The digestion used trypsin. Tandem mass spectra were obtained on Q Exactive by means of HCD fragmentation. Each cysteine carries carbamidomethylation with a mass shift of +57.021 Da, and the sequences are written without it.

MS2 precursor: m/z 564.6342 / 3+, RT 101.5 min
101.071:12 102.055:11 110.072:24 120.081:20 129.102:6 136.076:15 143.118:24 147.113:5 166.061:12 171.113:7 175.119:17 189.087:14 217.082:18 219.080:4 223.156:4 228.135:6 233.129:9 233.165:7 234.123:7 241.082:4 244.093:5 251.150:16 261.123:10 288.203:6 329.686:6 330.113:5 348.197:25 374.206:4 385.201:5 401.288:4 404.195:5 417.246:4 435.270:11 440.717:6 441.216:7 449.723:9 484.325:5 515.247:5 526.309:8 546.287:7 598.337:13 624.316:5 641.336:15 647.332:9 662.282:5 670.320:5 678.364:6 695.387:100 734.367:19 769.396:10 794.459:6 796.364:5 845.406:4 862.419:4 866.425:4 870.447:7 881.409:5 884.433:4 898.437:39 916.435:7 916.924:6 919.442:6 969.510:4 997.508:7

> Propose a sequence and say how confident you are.
QRIQDQEVPYIFR (very high, 98%)

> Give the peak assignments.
[(101.07, "a1"), (102.06, "imm(E)"), (120.08, "imm(F)"), (136.08, "imm(Y)"), (175.12, "y1"), (233.13, "internal-PY-CO"), (244.09, "internal-QD"), (261.12, "internal-PY"), (348.20, "y5 2+"), (374.21, "internal-PYI"), (385.20, "b6 2+"), (435.27, "y3"), (440.72, "b7-H2O 2+"), (449.72, "b7 2+"), (526.31, "b4"), (598.34, "y4"), (624.32, "b5-NH3"), (641.34, "b5"), (678.36, "y5-NH3"), (695.39, "y5"), (769.40, "b6"), (794.46, "y6"), (870.45, "a7"), (881.41, "b7-NH3"), (898.44, "b7"), (969.51, "a8"), (997.51, "b8")]
Likely interfering peptide: SEVQAM[Oxidation]LGQSTEELR (3+), giving b2 217.08, y2 288.20, y3 417.25, b5 515.25, y4 546.29, y5 647.33, b6 662.28, y6 734.37, y8 919.44